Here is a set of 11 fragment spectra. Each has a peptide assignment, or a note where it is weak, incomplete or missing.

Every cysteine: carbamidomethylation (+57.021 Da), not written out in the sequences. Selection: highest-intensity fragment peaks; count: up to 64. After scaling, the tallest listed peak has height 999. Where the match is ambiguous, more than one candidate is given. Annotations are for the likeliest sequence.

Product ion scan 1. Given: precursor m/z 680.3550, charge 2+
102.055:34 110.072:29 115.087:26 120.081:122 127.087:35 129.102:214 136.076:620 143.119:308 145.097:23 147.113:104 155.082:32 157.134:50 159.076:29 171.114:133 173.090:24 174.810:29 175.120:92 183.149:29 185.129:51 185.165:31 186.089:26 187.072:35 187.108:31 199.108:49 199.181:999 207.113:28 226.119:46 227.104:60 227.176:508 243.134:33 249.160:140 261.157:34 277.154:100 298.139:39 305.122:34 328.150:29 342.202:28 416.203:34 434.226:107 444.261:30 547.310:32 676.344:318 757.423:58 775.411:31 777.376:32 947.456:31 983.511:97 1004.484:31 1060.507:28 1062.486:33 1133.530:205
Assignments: 147.113 is y1 | 434.226 is y4 | 547.310 is y5 | 676.344 is y6 | 775.411 is y7 | 947.456 is y9 | 1062.486 is y10 | 1133.530 is y11 | 227.176 is b2 | 129.102 is y1-H2O | 757.423 is y7-H2O | 199.181 is a2 | 145.097 is int(TA-CO) | 155.082 is int(TA-H2O) | 157.134 is int(LA-CO) | 159.076 is int(AD-CO) | 173.090 is int(TA) | 185.129 is int(LA) | 187.072 is int(AD) | 243.134 is int(EI) | 342.202 is int(VEI) | 102.055 is Imm-E
Proposed peptides:
* ILADDGVEITADK, probability 0.99
Formula: C58H98N14O23
Calculated monoisotopic mass: 1358.6929 Da
Error: +1.9 ppm
Precursor neutral mass: 1358.695 Da
Stretches of unproven order: D5-G6, T10-D12

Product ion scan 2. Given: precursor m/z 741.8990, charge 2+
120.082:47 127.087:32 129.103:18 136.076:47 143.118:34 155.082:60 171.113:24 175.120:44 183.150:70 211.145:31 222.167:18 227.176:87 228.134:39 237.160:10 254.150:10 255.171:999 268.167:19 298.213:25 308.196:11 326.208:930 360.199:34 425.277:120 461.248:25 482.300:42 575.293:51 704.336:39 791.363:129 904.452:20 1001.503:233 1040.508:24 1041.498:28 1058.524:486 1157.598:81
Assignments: 175.120 is y1 | 360.199 is y3 | 461.248 is y4 | 575.293 is y5 | 704.336 is y6 | 791.363 is y7 | 904.452 is y8 | 1001.503 is y9 | 1058.524 is y10 | 1157.598 is y11 | 255.171 is b2 | 326.208 is b3 | 425.277 is b4 | 482.300 is b5 | 1040.508 is y10-H2O | 1041.498 is y10-NH3 | 237.160 is b2-H2O | 308.196 is b3-H2O | 227.176 is a2 | 298.213 is a3 | 127.087 is int(GP-CO) | 143.118 is int(AV-CO) | 155.082 is int(GP) | 171.113 is int(AV) | 183.150 is int(PL-CO) | 211.145 is int(PL) | 228.134 is int(AVG) | 254.150 is int(VGP) | 268.167 is int(GPL)
Proposed peptides:
* (+27.99)-LLAVGPLSENTGQR, probability 0.85
Formula: C63H107N19O22
Calculated monoisotopic mass: 1481.7838 Da
Error: -0.2 ppm
Precursor neutral mass: 1481.783 Da
Stretches of unproven order: L1-L2, G12-Q13

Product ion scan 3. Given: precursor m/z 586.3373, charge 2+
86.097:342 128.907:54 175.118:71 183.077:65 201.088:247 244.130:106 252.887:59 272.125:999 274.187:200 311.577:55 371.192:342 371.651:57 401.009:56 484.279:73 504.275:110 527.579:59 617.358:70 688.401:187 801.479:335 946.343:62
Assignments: 175.118 is y1 | 274.187 is y2 | 504.275 is y4 | 617.358 is y5 | 688.401 is y6 | 801.479 is y7 | 201.088 is b2 | 272.125 is b3 | 371.192 is b4 | 484.279 is b5 | 183.077 is b2-H2O | 244.130 is a3 | 86.097 is Imm-L/I
Proposed peptides:
* (+27.99)-TAAVLALTEVR, probability 0.90
Formula: C51H90N14O17
Calculated monoisotopic mass: 1170.6608 Da
Error: -0.7 ppm
Precursor neutral mass: 1170.660 Da
Stretches of unproven order: T1-A2, T8-E9

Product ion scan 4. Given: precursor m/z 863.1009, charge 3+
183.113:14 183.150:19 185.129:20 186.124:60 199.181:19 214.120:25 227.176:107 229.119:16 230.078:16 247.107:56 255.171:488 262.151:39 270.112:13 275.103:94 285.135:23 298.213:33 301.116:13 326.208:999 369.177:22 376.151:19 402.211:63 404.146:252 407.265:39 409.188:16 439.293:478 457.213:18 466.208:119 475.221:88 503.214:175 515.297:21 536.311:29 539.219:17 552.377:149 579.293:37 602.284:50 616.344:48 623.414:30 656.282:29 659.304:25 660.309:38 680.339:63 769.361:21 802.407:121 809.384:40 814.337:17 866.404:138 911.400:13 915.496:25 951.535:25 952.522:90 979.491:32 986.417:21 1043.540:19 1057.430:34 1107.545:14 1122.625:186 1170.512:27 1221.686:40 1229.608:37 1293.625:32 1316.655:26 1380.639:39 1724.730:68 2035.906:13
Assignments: 262.151 is y2 | 409.188 is y3 | 466.208 is y4 | 579.293 is y5 | 680.339 is y6 | 809.384 is y7 | 866.404 is y8 | 979.491 is y9 | 1107.545 is y10 | 1380.639 is y13 | 2035.906 is y19 | 255.171 is b2 | 326.208 is b3 | 439.293 is b4 | 552.377 is b5 | 623.414 is b6 | 402.211 is y4-CH4SO | 515.297 is y5-CH4SO | 616.344 is y6-CH4SO | 802.407 is y8-CH4SO | 915.496 is y9-CH4SO | 1229.608 is y12-CH4SO | 1316.655 is y13-CH4SO | 227.176 is a2 | 298.213 is a3 | 185.129 is int(IA) | 285.135 is int(FH) | 301.116 is int(NGE)
Proposed peptides:
* (+27.99)-LIALLANGEFHSGEQLGETLGM(+15.99)SR, probability 0.90
Formula: C111H179N31O38S
Calculated monoisotopic mass: 2586.2748 Da
Error: +2.3 ppm
Precursor neutral mass: 2586.281 Da
Stretches of unproven order: L1-I2, N7-H11, S12-E14, S23-R24

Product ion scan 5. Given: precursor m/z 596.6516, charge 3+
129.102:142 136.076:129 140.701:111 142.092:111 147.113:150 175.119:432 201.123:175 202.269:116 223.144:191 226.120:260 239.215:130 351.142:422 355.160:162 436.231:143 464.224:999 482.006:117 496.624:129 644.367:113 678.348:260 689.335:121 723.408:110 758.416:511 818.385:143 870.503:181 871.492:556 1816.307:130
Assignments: 175.119 is y1 | 644.367 is y5 | 758.416 is y6 | 871.492 is y7 | 351.142 is b3 | 464.224 is b4 | 689.335 is b6 | 818.385 is b7 | 436.231 is a4 | 226.120 is int(PQ) | 355.160 is int(PQE)
Proposed peptides:
* (+27.99)-HQGLPQEVLNENLLR, probability 0.90
Formula: C77H126N24O25
Calculated monoisotopic mass: 1786.9326 Da
Error: +0.2 ppm
Precursor neutral mass: 1786.933 Da
Stretches of unproven order: H1-G3, P5-Q6, E11-L14

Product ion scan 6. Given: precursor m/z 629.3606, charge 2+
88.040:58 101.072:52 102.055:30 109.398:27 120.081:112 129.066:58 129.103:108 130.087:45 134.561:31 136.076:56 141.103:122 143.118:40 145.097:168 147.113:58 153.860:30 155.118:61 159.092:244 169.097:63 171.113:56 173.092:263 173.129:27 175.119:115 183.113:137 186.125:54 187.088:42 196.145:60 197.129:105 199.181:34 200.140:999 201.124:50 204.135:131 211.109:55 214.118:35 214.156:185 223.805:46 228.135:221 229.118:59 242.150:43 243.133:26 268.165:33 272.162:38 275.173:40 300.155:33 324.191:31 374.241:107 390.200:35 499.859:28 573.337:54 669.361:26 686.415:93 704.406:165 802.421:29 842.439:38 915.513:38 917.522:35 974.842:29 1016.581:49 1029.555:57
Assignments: 147.113 is y1 | 275.173 is y2 | 390.200 is y3 | 802.421 is y7 | 915.513 is y8 | 173.092 is b2 | 272.162 is b3 | 129.103 is y1-H2O | 130.087 is y1-NH3 | 145.097 is a2 | 88.040 is Imm-D | 101.072 is Imm-Q
Proposed peptides:
* TAVALDAILN(+0.98)QK, probability 0.60
Precursor neutral mass: 1256.707 Da

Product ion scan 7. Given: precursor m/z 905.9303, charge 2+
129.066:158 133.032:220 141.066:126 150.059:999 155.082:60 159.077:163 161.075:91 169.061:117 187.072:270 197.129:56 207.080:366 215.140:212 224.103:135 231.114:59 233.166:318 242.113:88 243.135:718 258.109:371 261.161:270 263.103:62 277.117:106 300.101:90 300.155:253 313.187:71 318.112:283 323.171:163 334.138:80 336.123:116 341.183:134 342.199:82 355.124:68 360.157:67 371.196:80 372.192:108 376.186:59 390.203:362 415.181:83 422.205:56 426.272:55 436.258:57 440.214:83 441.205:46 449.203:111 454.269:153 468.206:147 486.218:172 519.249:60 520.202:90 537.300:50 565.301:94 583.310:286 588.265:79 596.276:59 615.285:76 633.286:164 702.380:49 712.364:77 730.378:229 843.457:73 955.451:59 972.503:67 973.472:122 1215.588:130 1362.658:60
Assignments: 150.059 is y1 | 207.080 is y2 | 336.123 is y3 | 449.203 is y4 | 596.276 is y5 | 129.066 is b2 | 258.109 is b3 | 371.196 is b4 | 486.218 is b5 | 633.286 is b6 | 973.472 is b10 | 1215.588 is b12 | 1362.658 is b13 | 318.112 is y3-H2O | 468.206 is b5-H2O | 615.285 is b6-H2O | 955.451 is b10-H2O | 224.103 is int(PGS-H2O) | 242.113 is int(PGS) | 300.155 is int(GEL) | 341.183 is int(PGSV) | 360.157 is int(DFP) | 372.192 is int(LEF-H2O) | 376.186 is int(LDF) | 390.203 is int(LEF) | 415.181 is int(GELD) | 454.269 is int(PGSVL) | 519.249 is int(EFLE) | 583.310 is int(PGSVLE)
Proposed peptides:
* AGELDFPGSVLEFLEGM, probability 0.99
Formula: C82H123N17O27S
Calculated monoisotopic mass: 1809.8495 Da
Error: -1.9 ppm
Precursor neutral mass: 1809.846 Da
Stretches of unproven order: A1-G2, P7-V10, L11-E12

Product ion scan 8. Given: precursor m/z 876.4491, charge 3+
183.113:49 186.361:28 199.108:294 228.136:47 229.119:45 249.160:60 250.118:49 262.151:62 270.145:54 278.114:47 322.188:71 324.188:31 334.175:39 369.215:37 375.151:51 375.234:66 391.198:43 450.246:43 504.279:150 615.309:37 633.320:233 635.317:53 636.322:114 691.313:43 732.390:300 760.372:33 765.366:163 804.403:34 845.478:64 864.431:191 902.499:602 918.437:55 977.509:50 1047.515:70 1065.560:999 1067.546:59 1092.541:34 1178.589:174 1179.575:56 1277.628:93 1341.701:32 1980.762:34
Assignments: 262.151 is y2 | 375.234 is y3 | 504.279 is y4 | 633.320 is y5 | 732.390 is y6 | 845.478 is y7 | 902.499 is y8 | 1065.560 is y9 | 1341.701 is y11 | 369.215 is b4 | 615.309 is y5-H2O | 635.317 is b13-NH3 2+ | 199.108 is int(PT) | 228.136 is int(LN) | 229.119 is int(VE) | 250.118 is int(NY-CO) | 270.145 is int(TPA) | 278.114 is int(NY) | 334.175 is int(IYG) | 391.198 is int(LNY)
Proposed peptides:
* GLPTPAGHQAELNYIYGLVEELSR, probability 0.90
Formula: C118H183N31O37
Calculated monoisotopic mass: 2626.3391 Da
Error: -5.2 ppm
Precursor neutral mass: 2626.325 Da
Stretches of unproven order: G1-T4, P5-N13, Y14-I15, S23-R24

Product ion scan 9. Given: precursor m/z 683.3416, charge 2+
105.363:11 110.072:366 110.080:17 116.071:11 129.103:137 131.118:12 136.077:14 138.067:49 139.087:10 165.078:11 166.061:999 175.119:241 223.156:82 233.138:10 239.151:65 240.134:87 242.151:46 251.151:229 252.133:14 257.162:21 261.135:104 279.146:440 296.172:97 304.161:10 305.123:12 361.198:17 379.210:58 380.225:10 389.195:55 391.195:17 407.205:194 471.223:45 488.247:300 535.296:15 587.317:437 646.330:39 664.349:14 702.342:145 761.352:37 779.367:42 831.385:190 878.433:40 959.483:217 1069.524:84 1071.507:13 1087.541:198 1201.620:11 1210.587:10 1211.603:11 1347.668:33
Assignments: 175.119 is y1 | 304.161 is y2 | 391.195 is y3 | 488.247 is y4 | 587.317 is y5 | 702.342 is y6 | 831.385 is y7 | 959.483 is y8 | 1087.541 is y9 | 166.061 is b1 | 279.146 is b2 | 407.205 is b3 | 535.296 is b4 | 664.349 is b5 | 779.367 is b6 | 878.433 is b7 | 471.223 is y4-NH3 | 1069.524 is y9-H2O | 261.135 is b2-H2O | 389.195 is b3-H2O | 646.330 is b5-H2O | 761.352 is b6-H2O | 138.067 is a1 | 251.151 is a2 | 379.210 is a3 | 242.151 is int(IQ) | 257.162 is int(QK) | 110.072 is Imm-H
Proposed peptides:
* (+27.99)-HIQKEDVPSER, probability 0.85
Formula: C57H92N18O21
Calculated monoisotopic mass: 1364.6684 Da
Error: +0.1 ppm
Precursor neutral mass: 1364.669 Da
Stretches of unproven order: none

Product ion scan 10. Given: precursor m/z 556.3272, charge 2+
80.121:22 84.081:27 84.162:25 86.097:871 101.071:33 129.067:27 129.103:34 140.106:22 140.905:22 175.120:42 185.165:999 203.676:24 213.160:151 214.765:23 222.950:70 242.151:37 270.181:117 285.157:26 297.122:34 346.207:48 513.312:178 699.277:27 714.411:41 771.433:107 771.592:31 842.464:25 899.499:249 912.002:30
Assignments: 346.207 is y4 | 714.411 is y8 | 771.433 is y9 | 842.464 is y10 | 899.499 is y11 | 213.160 is b2 | 270.181 is b3 | 129.103 is y1-H2O | 185.165 is a2 | 101.071 is int(GA-CO) | 129.067 is int(GA) | 242.151 is int(IGA) | 84.081 is Imm-K-NH3 | 86.097 is Imm-L/I
Proposed peptides:
* VIGAGPTGLGAAK, probability 0.90
Formula: C49H86N14O15
Calculated monoisotopic mass: 1110.6397 Da
Error: +0.1 ppm
Precursor neutral mass: 1110.640 Da
Stretches of unproven order: V1-I2, P6-L9, G10-K13

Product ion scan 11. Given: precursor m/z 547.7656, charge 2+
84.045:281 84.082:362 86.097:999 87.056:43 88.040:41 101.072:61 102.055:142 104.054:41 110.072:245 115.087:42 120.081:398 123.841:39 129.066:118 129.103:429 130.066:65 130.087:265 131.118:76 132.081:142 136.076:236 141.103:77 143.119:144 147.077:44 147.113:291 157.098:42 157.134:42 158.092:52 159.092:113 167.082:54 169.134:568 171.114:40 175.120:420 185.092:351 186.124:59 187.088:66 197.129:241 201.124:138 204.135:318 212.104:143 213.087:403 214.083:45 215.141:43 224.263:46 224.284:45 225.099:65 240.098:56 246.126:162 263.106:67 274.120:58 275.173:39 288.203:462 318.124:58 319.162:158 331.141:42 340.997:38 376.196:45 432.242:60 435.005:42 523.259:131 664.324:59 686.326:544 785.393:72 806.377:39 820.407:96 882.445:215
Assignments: 175.120 is y1 | 376.196 is y3 | 523.259 is y4 | 686.326 is y5 | 785.393 is y6 | 882.445 is y7 | 213.087 is b2 | 806.377 is b7 | 158.092 is y1-NH3 | 185.092 is a2 | 87.056 is Imm-N | 88.040 is Imm-D | 120.081 is Imm-F | 136.076 is Imm-Y
Proposed peptides:
* PDPVYFSNR, probability 0.99
Formula: C50H71N13O15
Calculated monoisotopic mass: 1093.5193 Da
Error: -2.4 ppm
Precursor neutral mass: 1093.517 Da
Stretches of unproven order: P1-D2

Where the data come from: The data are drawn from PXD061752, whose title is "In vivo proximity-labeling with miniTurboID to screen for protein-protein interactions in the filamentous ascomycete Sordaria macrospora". Sample origin: Sordaria macrospora. Proteins were digested with trypsin. Which instrument? Q Exactive HF. Fragment m/z values are singly charged equivalents where a charge could be assigned, and as recorded otherwise.